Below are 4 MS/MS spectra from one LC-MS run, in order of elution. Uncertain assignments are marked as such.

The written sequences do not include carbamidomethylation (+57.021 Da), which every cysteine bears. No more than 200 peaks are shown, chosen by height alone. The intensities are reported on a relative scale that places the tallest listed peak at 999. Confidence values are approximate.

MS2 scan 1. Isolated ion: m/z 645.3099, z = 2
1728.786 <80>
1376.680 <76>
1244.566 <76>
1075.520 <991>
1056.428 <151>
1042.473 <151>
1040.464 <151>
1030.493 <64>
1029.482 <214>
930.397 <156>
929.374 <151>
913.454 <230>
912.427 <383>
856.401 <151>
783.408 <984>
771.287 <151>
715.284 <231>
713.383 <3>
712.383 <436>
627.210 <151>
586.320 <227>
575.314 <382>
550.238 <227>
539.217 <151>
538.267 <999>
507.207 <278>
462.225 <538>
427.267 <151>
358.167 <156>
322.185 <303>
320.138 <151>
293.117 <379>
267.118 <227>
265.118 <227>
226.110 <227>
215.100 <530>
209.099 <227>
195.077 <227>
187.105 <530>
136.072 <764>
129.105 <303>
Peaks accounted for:
- 462.225: y4
- 575.314: y5 +L
- 712.383: y6 +H
- 783.408: y7 +A
- 1075.520: y9 +YE
- 538.267: y9^2+
- 215.100: b2 +DV
- 507.207: b4 +YE
- 1029.482: b9
- 358.167: y3-NH3
- 187.105: a2
- 322.185: int(AHL)
- 713.383: y6 isotope
- 1030.493: b9 isotope
Best match: DVYEAHLSNNK
Estimated confidence: very high, 99%
Also possible: none in contention
Intensity explained: 53%; Measured neutral mass: 1288.605 Da

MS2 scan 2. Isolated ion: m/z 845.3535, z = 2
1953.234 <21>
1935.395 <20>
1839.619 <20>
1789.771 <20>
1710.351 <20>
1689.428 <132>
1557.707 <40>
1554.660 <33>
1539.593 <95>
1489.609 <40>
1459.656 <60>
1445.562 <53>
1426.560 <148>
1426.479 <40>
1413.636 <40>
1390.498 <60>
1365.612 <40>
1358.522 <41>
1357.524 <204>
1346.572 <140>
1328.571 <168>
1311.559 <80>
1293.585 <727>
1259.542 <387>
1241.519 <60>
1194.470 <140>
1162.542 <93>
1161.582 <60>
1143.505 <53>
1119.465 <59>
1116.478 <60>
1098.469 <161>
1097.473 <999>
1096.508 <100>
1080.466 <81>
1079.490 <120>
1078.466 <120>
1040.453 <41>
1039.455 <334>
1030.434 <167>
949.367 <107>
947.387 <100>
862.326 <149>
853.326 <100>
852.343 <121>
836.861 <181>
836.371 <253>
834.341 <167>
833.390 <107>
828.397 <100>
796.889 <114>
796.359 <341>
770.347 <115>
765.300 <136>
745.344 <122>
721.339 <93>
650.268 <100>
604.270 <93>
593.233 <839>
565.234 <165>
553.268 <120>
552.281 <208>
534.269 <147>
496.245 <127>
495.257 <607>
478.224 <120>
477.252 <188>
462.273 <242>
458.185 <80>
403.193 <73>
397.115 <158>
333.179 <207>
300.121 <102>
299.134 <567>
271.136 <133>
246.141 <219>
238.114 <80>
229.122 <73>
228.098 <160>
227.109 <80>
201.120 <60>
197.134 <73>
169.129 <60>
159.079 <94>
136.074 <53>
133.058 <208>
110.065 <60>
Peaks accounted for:
- 246.141: y2 +LN
- 333.179: y3 +S
- 496.245: y4 +Y
- 553.268: y5 +G
- 1097.473: y11
- 1293.585: y13 +PV
- 159.079: b2 +TG
- 397.115: b4 +S(+79.97)A
- 593.233: b6 +PV
- 862.326: b9 +GPD
- 949.367: b10 +S
- 1194.470: b13 +STG
- 1357.524: b14 +Y
- 229.122: y2-NH3
- 478.224: y4-H2O
- 1080.466: y11-NH3
- 228.098: b3-H3PO4
- 299.134: b4-H3PO4
- 495.257: b6-H3PO4
- 552.281: b7-H3PO4
- 1039.455: b12-H3PO4
- 1096.508: b13-H3PO4
- 1259.542: b14-H3PO4
- 1346.572: b15-H3PO4
- 1426.560: b15-H2O
- 1459.656: b16-H3PO4
- 834.341: a9
- 796.359: p-H3PO4^2+
- 300.121: int(PDS)
- 136.074: imm Y
- 1040.453: b12-H3PO4 isotope
- 1098.469: y11 isotope
- 1358.522: b14 isotope
Best match: TGS(+79.97)APVGPDSSTGYSLN
Estimated confidence: low, 55%
Also possible: T(+79.97)GSAPVGPDSSTGYSLN [low, 45%]
Measured neutral mass: 1688.692 Da

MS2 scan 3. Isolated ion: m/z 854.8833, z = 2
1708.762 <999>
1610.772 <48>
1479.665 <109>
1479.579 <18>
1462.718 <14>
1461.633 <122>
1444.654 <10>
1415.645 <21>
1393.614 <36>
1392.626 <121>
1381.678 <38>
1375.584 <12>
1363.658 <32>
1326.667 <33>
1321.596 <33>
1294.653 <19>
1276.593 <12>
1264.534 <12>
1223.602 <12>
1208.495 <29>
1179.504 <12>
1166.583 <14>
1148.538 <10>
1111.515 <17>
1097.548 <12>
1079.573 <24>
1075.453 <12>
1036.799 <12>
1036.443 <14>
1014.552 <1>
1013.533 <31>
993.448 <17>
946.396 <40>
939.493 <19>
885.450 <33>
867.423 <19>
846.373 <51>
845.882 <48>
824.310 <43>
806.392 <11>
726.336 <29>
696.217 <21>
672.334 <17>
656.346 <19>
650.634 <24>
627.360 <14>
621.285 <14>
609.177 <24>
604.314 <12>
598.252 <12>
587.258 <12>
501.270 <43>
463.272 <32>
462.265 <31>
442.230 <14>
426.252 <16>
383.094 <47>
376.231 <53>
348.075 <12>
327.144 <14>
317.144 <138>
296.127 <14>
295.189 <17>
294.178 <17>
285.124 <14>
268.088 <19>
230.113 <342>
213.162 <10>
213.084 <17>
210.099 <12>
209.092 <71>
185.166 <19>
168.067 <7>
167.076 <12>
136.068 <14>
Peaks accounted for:
- 230.113: y2 +PN
- 317.144: y3 +S
- 501.270: y5 +LA
- 885.450: y8 +PTW
- 1013.533: y9 +K
- 1326.667: y12 +PES
- 383.094: b3 +SQS(+79.97)
- 696.217: b6 +PES
- 824.310: b7 +K
- 1208.495: b10 +PTW
- 1321.596: b11 +L
- 1392.626: b12 +A
- 1479.665: b13 +S
- 213.084: y2-NH3
- 867.423: y8-H2O
- 285.124: b3-H3PO4
- 598.252: b6-H3PO4
- 726.336: b7-H3PO4
- 1223.602: b11-H3PO4
- 1294.653: b12-H3PO4
- 1375.584: b12-NH3
- 1381.678: b13-H3PO4
- 1461.633: b13-H2O
- 845.882: p-H2O^2+
- 846.373: p-NH3^2+
- 1708.762: p
- 442.230: int(PESK)
Best match: SQS(+79.97)PESKPTWLASPN
Estimated confidence: low, 60%
Also possible: S(+79.97)QSPESKPTWLASPN [low, 40%]
Measured neutral mass: 1707.752 Da

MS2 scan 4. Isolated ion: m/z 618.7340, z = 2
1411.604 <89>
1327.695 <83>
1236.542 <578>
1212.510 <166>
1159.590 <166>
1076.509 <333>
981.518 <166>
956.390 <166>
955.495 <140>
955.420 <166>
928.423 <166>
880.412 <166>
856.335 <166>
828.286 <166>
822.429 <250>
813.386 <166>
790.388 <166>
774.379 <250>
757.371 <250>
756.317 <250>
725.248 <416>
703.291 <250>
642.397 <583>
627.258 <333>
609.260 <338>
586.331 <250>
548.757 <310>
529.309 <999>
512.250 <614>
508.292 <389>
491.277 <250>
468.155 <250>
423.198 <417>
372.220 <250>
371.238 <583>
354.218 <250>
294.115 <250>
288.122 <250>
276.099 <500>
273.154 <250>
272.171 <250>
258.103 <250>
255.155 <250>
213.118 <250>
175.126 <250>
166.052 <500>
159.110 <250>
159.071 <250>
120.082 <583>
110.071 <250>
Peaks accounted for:
- 166.052: y1 +M(+15.99)
- 294.115: y2 +Q
- 468.155: b5
- 725.248: b8 +AAD
- 276.099: y2-H2O
- 512.250: b7-H3PO4
- 120.082: imm F
Best match: AASAS(+79.97)AADFAQM(+15.99)
Estimated confidence: moderate, 70%
Also possible: AAS(+79.97)ASAADFAQM(+15.99) [very low, 20%]
Measured neutral mass: 1235.453 Da

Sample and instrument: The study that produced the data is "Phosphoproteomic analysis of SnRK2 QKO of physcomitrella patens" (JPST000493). The sample: organism: Physcomitrella patens. Digestion protease: trypsin. Mass spectrometer: TripleTOF 5600.